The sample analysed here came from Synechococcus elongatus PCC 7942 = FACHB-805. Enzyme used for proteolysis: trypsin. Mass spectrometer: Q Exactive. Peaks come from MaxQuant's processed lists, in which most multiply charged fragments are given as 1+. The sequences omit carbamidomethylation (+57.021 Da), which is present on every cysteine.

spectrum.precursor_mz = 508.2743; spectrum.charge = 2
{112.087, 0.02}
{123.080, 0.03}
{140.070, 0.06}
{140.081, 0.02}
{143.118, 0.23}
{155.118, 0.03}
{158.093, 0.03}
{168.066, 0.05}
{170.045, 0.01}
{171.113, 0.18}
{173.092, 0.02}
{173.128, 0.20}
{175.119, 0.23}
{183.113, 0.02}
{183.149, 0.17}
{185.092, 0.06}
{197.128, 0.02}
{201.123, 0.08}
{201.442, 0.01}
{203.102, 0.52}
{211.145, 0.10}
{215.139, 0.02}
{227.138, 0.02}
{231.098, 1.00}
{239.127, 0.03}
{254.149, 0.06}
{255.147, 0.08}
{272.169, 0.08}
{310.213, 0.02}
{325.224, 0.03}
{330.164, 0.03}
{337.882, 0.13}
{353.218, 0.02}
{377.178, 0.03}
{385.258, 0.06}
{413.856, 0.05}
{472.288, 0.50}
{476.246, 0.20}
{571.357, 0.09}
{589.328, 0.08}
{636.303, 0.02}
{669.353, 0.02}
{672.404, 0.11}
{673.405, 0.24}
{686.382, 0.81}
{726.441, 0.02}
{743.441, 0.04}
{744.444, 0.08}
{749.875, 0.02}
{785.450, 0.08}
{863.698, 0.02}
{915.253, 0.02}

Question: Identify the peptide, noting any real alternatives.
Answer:
- TEVPIVSDR 99%

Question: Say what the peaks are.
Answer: y1 175.119; y3 377.178; y4 476.246; y5 589.328; y6 686.382; y7 785.450; b2 231.098; b3 330.164; y1-17 158.093; y6-17 669.353; a2 203.102; int PI-28 183.149; int VP 197.128; int PI 211.145; int VPI 310.213; imm. R-17 112.087